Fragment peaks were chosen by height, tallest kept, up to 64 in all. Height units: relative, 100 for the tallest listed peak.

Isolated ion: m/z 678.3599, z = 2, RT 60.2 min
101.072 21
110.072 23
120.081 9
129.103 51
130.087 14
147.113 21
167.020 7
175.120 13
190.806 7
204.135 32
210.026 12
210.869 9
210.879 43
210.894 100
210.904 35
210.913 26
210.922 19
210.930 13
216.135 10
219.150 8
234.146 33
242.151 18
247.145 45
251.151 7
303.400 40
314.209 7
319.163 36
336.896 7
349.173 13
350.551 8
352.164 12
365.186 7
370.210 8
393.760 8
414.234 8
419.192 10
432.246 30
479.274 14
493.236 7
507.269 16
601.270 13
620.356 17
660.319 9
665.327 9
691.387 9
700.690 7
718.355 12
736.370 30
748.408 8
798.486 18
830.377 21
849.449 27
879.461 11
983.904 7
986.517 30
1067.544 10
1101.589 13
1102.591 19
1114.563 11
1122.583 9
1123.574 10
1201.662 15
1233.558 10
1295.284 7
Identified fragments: 147.113 y1, 234.146 y2, 349.173 y3, 665.327 y6, 736.370 y7, 849.449 y8, 986.517 y9, 1114.563 y10, 242.151 b3, 370.210 b4, 507.269 b5, 620.356 b6, 691.387 b7, 748.408 b8, 879.461 b9, 1122.583 b11, 129.103 y1-H2O, 130.087 y1-NH3, 216.135 y2-H2O, 718.355 y7-H2O, 101.072 a2, 479.274 a5, 110.072 immonium H
Candidate: GAIQHLAGMKDSK
Probability: 0.99
Formula: C57H98N18O18S
From protein: LD07532p (wal, Q7KLW5)
Organism: Drosophila melanogaster
Termini: one end was not made by the enzyme

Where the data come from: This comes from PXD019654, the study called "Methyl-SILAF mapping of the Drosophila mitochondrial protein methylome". The sample was obtained from Drosophila melanogaster. Digest: trypsin. MS2 fragmentation method: HCD.